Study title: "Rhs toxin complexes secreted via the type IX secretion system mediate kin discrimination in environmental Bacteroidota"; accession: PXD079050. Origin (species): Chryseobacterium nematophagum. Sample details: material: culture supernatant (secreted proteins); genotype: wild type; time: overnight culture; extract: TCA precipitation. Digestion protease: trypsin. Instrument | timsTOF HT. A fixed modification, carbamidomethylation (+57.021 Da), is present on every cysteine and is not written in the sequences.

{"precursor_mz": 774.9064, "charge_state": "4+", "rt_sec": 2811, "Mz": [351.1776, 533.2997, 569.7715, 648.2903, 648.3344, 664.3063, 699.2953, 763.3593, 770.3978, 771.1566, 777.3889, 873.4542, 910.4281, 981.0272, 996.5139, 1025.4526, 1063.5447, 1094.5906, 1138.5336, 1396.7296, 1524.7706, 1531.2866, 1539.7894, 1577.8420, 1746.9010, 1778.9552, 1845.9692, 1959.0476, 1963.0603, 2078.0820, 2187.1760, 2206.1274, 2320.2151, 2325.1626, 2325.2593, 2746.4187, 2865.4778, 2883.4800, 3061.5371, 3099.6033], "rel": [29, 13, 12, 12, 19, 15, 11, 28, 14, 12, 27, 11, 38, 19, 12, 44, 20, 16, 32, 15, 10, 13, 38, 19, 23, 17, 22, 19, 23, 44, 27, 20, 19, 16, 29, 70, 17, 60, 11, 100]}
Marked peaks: 533.2997 y4 | 648.3344 y5 +D | 763.3593 y6 +D | 910.4281 y7 +F | 1025.4526 y8 +D | 1138.5336 y9 +L | 569.7715 y9++ | 1577.8420 y13 | 1963.0603 y17 | 2078.0820 y18 +D | 2320.2151 y20 +LE | 2746.4187 y24 | 2883.4800 y25 +H | 351.1776 b3 +VNH | 664.3063 b6 +PSE | 777.3889 b7 +I | 1746.9010 b16 | 1845.9692 b17 +V | 1959.0476 b18 +I | 2187.1760 b20 +LD | 2865.4778 y25-H2O | 873.4542 b8-NH3 | 770.3978 p-H2O++++
Assignment: VNHPSEILEDGQTVKVVILDFDDEKTR
Match probability: 99%
Modifications: none
Formula: C135H218N36O47
Calculated monoisotopic mass: 3095.5775 Da
Error: +6.1 ppm
Matched intensity: 63%
Bond coverage: 15 of 26
Protein's organism: Chryseobacterium nematophagum
Observed mass: 3095.596 Da
Residues whose order the peaks leave open: V1-N2, P4-E6, L8-E9, G11-V14, K15-V16, E24-R27